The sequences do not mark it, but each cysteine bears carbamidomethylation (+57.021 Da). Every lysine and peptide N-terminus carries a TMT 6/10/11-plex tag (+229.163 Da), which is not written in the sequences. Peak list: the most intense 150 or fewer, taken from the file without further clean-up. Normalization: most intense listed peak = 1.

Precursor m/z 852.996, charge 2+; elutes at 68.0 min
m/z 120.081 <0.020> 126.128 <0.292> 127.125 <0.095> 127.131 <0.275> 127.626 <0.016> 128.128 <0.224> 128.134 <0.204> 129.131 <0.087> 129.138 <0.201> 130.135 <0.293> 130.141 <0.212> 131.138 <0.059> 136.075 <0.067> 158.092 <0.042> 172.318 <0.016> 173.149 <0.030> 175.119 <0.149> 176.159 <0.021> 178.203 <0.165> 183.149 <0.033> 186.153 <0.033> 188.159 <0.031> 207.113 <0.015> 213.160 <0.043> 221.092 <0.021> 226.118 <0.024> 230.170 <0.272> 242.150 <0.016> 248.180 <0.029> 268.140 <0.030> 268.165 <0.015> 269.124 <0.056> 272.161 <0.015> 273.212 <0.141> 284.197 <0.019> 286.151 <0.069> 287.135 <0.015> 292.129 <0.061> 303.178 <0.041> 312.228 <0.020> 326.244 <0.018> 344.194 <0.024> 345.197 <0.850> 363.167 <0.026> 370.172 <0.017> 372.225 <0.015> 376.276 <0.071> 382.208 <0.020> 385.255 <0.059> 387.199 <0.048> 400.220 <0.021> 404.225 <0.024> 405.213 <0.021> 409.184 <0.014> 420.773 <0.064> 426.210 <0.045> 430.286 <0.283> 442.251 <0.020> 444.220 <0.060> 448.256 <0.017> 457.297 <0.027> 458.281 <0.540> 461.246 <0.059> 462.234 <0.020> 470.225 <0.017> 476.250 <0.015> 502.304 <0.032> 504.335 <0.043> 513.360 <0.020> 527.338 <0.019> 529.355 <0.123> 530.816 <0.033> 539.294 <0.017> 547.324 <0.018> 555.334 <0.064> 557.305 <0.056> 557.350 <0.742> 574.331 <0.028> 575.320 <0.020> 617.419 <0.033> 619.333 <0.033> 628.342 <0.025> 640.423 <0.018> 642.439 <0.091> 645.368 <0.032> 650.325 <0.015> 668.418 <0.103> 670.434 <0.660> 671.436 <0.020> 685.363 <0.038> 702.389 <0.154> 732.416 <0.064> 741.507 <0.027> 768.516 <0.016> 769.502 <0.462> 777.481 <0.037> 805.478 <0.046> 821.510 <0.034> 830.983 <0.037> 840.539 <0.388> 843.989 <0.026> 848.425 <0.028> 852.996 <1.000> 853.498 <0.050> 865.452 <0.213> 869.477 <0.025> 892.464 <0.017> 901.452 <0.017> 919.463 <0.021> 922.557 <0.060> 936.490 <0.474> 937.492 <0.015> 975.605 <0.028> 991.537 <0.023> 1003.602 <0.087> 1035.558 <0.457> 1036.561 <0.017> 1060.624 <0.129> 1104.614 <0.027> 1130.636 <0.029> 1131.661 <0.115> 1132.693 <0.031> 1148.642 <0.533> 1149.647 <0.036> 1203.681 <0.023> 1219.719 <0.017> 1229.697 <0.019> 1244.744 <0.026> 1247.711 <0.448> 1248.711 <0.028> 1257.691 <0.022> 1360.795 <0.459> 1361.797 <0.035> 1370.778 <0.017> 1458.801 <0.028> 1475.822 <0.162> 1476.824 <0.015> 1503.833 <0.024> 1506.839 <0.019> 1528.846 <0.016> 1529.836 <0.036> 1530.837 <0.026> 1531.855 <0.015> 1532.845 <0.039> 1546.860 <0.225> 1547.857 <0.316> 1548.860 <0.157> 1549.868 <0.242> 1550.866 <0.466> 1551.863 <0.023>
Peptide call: DIVLVAYGALGTQR (confident)
Chemical formula: C74[13C]4H130N19[15N]O22
Theoretical neutral mass: 1703.9773 Da
Explained intensity: 76%
Bonds covered: 13 of 13
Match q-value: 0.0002
Measured neutral mass: 1703.977 Da
What each peak is:
126.128: reporter ion
127.125: reporter ion
127.131: reporter ion
128.128: reporter ion
128.134: reporter ion
129.131: reporter ion
129.138: reporter ion
130.135: reporter ion
130.141: reporter ion
131.138: reporter ion
136.075: imm(Y)
158.092: y1-NH3
175.119: y1
213.160: int(IV)
221.092: int(YG)
230.170: tag ion
242.150: int(GAL)
269.124: int(GTQ-H2O)
272.161: int(LGT)
284.197: int(LVA)
286.151: y2-NH3
287.135: int(GTQ)
292.129: int(AYG)
303.178: y2
312.228: int(VLV)
326.244: int(IVL)
345.197: b1
363.167: int(AYGA)
387.199: y3-NH3
400.220: int(LGTQ)
404.225: y3
405.213: int(YGAL)
430.286: a2
444.220: y4-NH3
458.281: b2
461.246: y4
529.355: a3
557.305: y5-NH3
557.350: b3
574.331: y5
628.342: y6-NH3
642.439: a4
645.368: y6
670.434: b4
671.436: b4 iso1
685.363: y7-NH3
702.389: y7
741.507: a5
769.502: b5
840.539: b6
843.989: precursor-H2O²⁺
848.425: y8-NH3
852.996: precursor²⁺
853.498: precursor²⁺ iso1
865.452: y8
919.463: y9-NH3
936.490: y9
937.492: y9 iso1
975.605: a7
1003.602: b7
1035.558: y10
1036.561: y10 iso1
1060.624: b8
1130.636: y11-H2O
1131.661: b9
1148.642: y11
1149.647: y11 iso1
1229.697: y12-H2O
1244.744: b10
1247.711: y12
1248.711: y12 iso1
1360.795: y13
1361.797: y13 iso1

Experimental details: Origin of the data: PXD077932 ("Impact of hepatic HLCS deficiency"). Sampled organism(s): Mus musculus. Recorded for this sample: run type: fraction series; material: liver; genotype: Hlcs floxed; time: 24 h fasted; tmt mix: eGFP-injected control and iCre-injected Hlcs liver knockout; fraction: 12. Digestion protease: trypsin. MS2 spectra: HCD, acquired on Orbitrap Fusion Lumos.